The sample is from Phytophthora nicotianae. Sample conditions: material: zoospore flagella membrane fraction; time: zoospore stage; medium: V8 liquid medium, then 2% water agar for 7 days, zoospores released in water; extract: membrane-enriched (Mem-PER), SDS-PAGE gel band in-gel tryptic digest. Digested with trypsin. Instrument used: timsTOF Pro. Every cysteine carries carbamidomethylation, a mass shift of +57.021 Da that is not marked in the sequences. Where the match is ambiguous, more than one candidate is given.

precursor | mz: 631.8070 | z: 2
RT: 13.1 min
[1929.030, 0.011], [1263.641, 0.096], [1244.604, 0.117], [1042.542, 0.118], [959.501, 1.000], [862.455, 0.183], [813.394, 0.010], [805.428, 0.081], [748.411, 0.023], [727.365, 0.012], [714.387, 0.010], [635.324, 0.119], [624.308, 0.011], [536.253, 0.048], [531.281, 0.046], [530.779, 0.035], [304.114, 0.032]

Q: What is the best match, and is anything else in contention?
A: {"SDTPGGIVTCGAK": "99%"}

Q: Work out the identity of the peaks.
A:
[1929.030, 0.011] unknown, [1263.641, 0.096] unknown, [1244.604, 0.117] unknown, [1042.542, 0.118] y11-18, [959.501, 1.000] y10, [862.455, 0.183] y9, [813.394, 0.010] unknown, [805.428, 0.081] y8, [748.411, 0.023] y7, [727.365, 0.012] b8, [714.387, 0.010] unknown, [635.324, 0.119] y6, [624.308, 0.011] unknown, [536.253, 0.048] y5, [531.281, 0.046] y11^2 M+1, [530.779, 0.035] y11^2, [304.114, 0.032] b3

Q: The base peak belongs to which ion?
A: mz=959.501; ion=y10; description=the last 10 residues (PGGIVTCGAK), charge 1+

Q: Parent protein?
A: Cas12f1-like TNB domain-containing protein (AM587_10003925, A0A0W8DMT7), residues 275 to 287; it is shared, with other genes numbering 5.

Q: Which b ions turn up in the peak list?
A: b3 and b8.